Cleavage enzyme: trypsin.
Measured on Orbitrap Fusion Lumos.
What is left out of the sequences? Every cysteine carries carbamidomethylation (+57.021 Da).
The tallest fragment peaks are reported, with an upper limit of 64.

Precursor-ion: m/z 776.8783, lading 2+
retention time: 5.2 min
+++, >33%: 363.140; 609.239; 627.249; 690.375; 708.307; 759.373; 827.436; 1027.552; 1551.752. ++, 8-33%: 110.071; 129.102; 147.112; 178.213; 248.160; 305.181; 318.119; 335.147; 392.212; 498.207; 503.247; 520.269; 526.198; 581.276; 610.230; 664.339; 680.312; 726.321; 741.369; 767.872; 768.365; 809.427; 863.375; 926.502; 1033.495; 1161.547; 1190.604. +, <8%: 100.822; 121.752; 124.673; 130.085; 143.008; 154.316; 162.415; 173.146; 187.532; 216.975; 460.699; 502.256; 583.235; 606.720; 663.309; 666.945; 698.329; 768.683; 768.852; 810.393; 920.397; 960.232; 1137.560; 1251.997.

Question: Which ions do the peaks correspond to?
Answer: y1 at 147.112 | y2 at 248.160 | y3 at 305.181 | y4 at 392.212 | y5 at 520.269 | y7 at 690.375 | y8 at 827.436 | y9 at 926.502 | y10 at 1027.552 | y11 at 1190.604 | y12(2+) at 664.339 | b3 at 363.140 | b4 at 526.198 | b5 at 627.249 | b6 at 726.321 | b7 at 863.375 | b8 at 920.397 | b8(2+) at 460.699 | b10 at 1161.547 | b10(2+) at 581.276 | y1-H2O at 129.102 | y1-NH3 at 130.085 | y5-H2O at 502.256 | y5-NH3 at 503.247 | y8-H2O at 809.427 | b5-H2O at 609.239 | b5-NH3 at 610.230 | b6-H2O at 708.307 | a3 at 335.147 | a4 at 498.207 | p-H2O(2+) at 767.872 | p-NH3(2+) at 768.365 | imm(H) at 110.071

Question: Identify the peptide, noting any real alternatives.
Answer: [Gln->pyro-Glu]-QNHYTVHGLQSGTK (confidence 99%)